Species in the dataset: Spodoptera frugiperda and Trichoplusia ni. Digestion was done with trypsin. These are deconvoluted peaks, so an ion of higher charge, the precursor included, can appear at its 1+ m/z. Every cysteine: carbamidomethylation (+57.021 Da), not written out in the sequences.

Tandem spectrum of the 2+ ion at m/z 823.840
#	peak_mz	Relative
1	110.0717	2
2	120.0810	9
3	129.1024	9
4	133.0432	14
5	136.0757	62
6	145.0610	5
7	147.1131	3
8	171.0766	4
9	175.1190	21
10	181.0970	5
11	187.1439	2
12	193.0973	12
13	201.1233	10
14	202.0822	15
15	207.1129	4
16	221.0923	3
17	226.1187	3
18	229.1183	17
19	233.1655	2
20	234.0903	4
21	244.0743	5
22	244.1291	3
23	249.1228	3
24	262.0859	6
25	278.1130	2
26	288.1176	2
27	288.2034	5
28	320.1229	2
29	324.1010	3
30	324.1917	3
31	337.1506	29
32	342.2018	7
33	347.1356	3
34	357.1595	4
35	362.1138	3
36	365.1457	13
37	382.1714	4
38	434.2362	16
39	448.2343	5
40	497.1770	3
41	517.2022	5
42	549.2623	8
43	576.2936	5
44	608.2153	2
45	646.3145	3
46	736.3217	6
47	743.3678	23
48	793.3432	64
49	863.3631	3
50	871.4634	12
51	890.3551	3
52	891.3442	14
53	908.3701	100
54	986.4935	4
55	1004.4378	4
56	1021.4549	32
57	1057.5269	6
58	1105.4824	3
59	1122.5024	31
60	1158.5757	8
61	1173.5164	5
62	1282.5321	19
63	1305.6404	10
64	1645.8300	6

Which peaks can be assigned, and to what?
y1 +R (175.12); y2 +L (288.20); y3 +C (448.23); y4 +Q (576.29); y5 +C (736.32); y6 +G (793.34); y7 +N(+0.98) (908.37); y8 +I (1021.45); y9 +T (1122.50); y10 +C (1282.53); b2 +SG (145.06); b3 +G (202.08); b4 +Y (365.15); y7-NH3 (891.34); y8-NH3 (1004.44); y9-NH3 (1105.48); b4-H2O (347.14); b6-H2O (608.22); a4 (337.15); int(GY-CO) (193.10); int(IN(+0.98)-CO) (201.12); int(GY) (221.09); int(IN(+0.98)) (229.12); int(CT-CO) (234.09); int(CT-H2O) (244.07); int(CT) (262.09); int(GGY) (278.11); int(YC) (324.10); immonium C(cam) (133.04); immonium Y (136.08)

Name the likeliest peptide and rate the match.
SGGYCTIN(+0.98)GCQCLR
Confidence: 0.99

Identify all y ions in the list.
y1, y2, y3, y4, y5, y6, y7, y8, y9 and y10.

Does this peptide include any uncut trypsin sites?
The peptide contains none.

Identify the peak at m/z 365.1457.
Ion: b4. m/z: 365.1457. Corresponds to the first 4 residues (SGGY), charge 1+.

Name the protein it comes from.
Gallerimycin (Q6XD81, Spodoptera frugiperda), residues 62 to 75 (other genes whose proteins hold it: 1).